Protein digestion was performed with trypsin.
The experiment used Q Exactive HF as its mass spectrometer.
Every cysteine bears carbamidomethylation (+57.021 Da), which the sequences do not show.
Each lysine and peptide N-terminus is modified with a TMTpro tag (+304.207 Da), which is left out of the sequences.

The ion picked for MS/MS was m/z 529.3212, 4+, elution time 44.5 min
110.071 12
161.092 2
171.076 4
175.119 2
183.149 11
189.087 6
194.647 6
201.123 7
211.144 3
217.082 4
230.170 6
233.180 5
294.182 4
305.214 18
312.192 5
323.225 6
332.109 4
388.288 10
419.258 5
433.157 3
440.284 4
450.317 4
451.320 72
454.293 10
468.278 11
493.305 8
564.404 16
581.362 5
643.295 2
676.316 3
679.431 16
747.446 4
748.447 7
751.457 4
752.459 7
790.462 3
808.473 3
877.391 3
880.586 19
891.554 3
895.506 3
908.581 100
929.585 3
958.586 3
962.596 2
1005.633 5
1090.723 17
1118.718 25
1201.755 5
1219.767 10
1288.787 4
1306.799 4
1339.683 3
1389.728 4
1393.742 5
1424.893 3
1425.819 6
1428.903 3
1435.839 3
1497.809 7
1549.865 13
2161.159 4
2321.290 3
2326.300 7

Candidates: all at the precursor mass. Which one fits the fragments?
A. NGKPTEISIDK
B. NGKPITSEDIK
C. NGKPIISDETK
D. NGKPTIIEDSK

Candidate B.

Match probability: 0.99
Assigned peaks: 908.58 is b3, 451.32 is y1, 1118.72 is b5, 880.59 is a3, 305.21 is cleaved tag, 1090.72 is a5, 564.40 is y2, 679.43 is y3, 183.15 is int. PI-CO, 1219.77 is b6, 189.09 is int. TS, 419.26 is b1, 1201.76 is b6-H2O, 312.19 is int. PIT, 1005.63 is b4, 217.08 is int. SE, 332.11 is int. SED, 1288.79 is b7-H2O, 171.08 is int. TS-H2O, 1306.80 is b7, 294.18 is int. PIT-H2O, 895.51 is y5, 211.14 is int. PI, 891.55 is b3-NH3, 808.47 is y4, 433.16 is int. TSED, 1435.84 is b8, 790.46 is y4-H2O, 161.09 is int. TS-CO, 643.30 is int. PITSED